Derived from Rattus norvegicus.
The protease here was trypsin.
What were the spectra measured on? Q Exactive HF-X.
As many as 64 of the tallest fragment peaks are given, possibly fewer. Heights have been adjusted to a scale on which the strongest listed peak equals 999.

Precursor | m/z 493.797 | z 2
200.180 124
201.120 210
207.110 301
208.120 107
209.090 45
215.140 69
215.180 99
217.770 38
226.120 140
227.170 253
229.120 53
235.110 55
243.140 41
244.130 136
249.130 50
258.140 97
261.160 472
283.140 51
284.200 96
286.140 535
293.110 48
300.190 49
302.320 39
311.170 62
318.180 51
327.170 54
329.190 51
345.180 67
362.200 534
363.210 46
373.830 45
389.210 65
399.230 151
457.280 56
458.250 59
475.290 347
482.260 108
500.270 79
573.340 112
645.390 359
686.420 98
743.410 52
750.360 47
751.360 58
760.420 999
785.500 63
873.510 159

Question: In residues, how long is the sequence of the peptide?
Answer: A total of 9 residues.

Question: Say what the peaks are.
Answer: 261.160 = y2 | 362.200 = y3 | 475.290 = y4 | 645.390 = y6 | 760.420 = y7 | 873.510 = y8 | 399.230 = b4 | 244.130 = y2-NH3 | 345.180 = y3-NH3 | 457.280 = y4-H2O | 743.410 = y7-NH3 | 215.140 = int(LT) | 229.120 = int(ID) | 284.200 = int(GIL) | 286.140 = int(IDG)

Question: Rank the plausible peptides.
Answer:
* LIDGILTNK - 0.99

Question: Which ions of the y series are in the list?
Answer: y2, y3, y4, y6, y7 and y8.